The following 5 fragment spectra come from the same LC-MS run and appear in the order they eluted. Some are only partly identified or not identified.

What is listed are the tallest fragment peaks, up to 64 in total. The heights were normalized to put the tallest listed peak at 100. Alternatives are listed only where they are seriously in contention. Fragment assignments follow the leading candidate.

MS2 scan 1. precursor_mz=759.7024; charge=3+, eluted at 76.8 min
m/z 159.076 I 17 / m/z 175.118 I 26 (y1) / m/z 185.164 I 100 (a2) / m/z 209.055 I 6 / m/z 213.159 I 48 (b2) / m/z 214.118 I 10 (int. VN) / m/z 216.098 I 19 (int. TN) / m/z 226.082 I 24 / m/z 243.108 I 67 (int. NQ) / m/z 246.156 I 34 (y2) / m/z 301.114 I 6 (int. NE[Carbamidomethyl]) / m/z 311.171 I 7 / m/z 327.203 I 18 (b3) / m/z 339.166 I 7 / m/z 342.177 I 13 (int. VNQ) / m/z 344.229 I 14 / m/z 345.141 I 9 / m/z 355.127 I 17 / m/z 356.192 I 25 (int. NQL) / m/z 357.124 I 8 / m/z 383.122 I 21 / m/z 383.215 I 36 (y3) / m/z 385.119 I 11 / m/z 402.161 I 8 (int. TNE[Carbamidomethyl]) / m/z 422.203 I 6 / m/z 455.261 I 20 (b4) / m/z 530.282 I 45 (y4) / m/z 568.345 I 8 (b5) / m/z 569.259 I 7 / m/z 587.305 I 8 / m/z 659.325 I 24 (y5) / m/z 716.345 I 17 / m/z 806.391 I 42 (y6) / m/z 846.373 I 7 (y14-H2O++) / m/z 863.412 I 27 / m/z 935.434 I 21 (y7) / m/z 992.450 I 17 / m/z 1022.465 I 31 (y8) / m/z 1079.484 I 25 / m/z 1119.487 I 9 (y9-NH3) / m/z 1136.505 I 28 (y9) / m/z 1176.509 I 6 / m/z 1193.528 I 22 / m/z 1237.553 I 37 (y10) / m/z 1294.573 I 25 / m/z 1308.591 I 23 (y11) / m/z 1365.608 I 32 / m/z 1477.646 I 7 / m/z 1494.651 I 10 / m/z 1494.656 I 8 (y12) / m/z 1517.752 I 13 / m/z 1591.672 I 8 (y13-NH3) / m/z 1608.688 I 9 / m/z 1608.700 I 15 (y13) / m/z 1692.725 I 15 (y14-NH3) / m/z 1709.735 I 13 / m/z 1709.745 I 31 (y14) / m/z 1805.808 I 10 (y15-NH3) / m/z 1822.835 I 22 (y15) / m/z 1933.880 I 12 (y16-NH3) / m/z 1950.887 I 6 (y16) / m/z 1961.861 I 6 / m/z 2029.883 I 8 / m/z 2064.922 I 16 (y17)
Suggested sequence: IVNQLTNE[Carbamidomethyl]ATNSEFEFHAR (prob. 0.50); IVNQLTNEATNSE[Carbamidomethyl]FEFHAR (prob. 0.10); IVNQLTNEATNSEFE[Carbamidomethyl]FHAR (prob. 0.10)
Same sequence; the site is what is uncertain.

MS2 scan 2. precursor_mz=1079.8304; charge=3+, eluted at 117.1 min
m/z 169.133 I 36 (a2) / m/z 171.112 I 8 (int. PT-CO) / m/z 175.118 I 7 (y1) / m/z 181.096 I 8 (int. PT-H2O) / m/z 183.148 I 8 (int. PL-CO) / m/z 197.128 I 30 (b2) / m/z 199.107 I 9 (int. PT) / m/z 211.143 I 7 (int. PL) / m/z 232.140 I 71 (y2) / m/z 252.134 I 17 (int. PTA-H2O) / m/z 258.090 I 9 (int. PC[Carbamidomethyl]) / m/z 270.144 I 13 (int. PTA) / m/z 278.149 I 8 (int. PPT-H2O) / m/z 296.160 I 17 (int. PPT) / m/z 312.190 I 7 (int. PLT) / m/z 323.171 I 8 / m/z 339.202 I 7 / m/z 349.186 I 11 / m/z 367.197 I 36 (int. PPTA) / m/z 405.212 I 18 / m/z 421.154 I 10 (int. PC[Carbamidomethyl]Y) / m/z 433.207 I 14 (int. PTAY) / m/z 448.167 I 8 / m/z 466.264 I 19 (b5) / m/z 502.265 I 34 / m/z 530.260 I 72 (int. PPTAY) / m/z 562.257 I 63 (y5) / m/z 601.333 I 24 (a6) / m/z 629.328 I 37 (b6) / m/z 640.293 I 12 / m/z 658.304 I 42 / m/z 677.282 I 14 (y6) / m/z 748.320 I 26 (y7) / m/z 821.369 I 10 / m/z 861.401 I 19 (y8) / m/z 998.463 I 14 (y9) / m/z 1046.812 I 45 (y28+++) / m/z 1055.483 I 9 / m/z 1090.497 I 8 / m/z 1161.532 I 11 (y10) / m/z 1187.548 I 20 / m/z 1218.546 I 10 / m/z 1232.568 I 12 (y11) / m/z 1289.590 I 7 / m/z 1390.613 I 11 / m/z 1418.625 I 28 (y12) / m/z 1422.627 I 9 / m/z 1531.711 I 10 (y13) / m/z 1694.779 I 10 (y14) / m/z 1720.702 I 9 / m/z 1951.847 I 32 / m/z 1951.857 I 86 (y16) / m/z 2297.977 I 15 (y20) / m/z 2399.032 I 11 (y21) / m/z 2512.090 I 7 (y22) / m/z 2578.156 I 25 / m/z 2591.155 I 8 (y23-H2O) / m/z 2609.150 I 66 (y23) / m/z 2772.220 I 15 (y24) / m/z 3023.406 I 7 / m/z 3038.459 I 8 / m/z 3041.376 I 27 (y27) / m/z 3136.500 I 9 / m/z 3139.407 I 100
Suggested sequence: VPPTAYPLTGSSDPC[Carbamidomethyl]YIE[Carbamidomethyl]AYHLADTNDGR (prob. 0.45); VPPTAYPLTGSSDPC[Carbamidomethyl]YIEAYH[Carbamidomethyl]LADTNDGR (prob. 0.25)
Same sequence; the site is what is uncertain.

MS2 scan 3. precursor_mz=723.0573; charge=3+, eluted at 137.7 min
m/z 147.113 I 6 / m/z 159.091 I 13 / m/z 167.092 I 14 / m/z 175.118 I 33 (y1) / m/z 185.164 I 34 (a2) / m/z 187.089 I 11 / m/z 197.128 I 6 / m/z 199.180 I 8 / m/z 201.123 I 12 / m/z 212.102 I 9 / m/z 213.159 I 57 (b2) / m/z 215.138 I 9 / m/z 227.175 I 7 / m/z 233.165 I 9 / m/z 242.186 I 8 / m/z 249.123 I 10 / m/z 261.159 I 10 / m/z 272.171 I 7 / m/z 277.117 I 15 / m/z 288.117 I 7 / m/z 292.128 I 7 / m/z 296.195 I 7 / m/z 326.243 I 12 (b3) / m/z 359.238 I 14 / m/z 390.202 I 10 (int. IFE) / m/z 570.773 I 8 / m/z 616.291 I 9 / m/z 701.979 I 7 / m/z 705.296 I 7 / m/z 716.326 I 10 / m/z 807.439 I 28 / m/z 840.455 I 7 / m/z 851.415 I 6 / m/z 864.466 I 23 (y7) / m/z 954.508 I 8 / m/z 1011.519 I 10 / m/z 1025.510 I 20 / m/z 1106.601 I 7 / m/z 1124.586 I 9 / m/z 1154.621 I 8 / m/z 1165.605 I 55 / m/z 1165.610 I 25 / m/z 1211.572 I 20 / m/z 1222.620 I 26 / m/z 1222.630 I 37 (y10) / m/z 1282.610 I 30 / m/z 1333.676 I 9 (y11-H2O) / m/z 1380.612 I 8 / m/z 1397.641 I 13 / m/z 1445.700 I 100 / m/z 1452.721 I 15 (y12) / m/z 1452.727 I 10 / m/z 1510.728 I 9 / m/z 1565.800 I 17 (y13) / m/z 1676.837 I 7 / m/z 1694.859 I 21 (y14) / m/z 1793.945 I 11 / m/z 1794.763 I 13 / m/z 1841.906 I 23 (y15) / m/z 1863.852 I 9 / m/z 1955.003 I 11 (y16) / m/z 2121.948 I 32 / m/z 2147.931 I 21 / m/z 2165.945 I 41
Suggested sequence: VLIFEITEPNFPVH[Carbamidomethyl]EAVR (prob. 0.50); VLIFEITEPNFPVHE[Carbamidomethyl]AVR (prob. 0.15)
Same sequence; the site is what is uncertain.

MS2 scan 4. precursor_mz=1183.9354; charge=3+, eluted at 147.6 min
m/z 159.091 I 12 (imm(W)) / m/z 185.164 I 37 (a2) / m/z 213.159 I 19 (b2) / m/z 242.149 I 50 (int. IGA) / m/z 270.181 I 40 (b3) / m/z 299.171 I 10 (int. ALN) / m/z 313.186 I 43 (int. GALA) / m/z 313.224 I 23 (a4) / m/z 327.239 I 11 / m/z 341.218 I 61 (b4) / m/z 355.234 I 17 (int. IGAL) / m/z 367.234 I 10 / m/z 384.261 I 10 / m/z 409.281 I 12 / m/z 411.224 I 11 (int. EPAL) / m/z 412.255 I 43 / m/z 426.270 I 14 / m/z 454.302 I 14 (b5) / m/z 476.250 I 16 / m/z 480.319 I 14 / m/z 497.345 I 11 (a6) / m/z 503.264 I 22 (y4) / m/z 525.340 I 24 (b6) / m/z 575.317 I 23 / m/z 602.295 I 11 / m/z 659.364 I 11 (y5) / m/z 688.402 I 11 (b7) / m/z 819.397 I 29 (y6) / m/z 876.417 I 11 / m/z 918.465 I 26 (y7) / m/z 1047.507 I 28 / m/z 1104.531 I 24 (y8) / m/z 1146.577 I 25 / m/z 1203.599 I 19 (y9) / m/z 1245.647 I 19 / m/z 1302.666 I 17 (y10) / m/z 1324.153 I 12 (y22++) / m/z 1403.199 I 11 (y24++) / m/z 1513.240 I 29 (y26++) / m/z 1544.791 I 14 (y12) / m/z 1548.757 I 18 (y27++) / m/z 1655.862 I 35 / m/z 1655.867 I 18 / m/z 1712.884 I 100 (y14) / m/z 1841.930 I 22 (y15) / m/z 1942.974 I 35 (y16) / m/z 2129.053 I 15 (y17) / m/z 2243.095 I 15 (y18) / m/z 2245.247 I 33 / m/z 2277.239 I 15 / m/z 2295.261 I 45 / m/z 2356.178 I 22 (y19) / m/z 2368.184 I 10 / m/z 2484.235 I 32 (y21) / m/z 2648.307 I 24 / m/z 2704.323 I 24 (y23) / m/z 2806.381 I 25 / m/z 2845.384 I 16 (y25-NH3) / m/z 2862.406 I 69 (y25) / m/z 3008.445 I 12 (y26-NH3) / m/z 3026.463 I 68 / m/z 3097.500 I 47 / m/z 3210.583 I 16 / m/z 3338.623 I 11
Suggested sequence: VIGALAYGTGYGALNWTEPALEVVE[Carbamidomethyl]VC[Carbamidomethyl]RPC[Carbamidomethyl]VK (prob. 0.50); VIGALAYGTGYGALNWTEPALE[Carbamidomethyl]VVEVC[Carbamidomethyl]RPC[Carbamidomethyl]VK (prob. 0.20)
Same sequence; the site is what is uncertain.

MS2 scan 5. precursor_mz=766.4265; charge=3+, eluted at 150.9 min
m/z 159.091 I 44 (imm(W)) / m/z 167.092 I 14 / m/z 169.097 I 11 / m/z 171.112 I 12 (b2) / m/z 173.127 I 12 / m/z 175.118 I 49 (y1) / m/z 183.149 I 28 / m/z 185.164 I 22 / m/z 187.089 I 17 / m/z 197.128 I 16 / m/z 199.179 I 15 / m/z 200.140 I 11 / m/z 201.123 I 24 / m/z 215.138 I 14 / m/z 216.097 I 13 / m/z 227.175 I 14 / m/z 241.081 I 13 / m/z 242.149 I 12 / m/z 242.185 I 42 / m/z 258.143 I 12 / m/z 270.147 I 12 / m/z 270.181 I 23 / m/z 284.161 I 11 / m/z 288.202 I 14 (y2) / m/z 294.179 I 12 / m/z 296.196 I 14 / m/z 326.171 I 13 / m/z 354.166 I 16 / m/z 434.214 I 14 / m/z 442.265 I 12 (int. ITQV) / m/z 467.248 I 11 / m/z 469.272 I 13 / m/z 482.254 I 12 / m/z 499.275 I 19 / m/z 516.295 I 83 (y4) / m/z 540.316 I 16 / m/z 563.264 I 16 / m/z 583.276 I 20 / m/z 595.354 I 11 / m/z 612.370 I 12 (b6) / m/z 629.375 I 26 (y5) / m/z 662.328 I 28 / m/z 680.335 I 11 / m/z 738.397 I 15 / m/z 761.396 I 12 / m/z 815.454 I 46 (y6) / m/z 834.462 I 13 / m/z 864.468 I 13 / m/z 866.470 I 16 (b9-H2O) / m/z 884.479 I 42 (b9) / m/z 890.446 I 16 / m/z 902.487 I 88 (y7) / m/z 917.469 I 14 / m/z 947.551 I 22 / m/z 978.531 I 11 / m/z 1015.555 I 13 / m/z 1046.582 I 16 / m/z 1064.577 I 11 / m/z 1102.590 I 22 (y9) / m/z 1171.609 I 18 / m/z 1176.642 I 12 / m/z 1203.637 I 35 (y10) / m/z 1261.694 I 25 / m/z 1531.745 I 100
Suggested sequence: IGITQVGSQPITSISWLPMLR (prob. 0.99)
Mass error: -1.6 ppm
Matched intensity: 36%
Peptide ends: one end was not made by the enzyme

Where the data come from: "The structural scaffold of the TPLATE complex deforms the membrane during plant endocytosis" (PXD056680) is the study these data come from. The sample is from Arabidopsis thaliana. Cleavage enzyme: trypsin. Note that fragmentation was by HCD.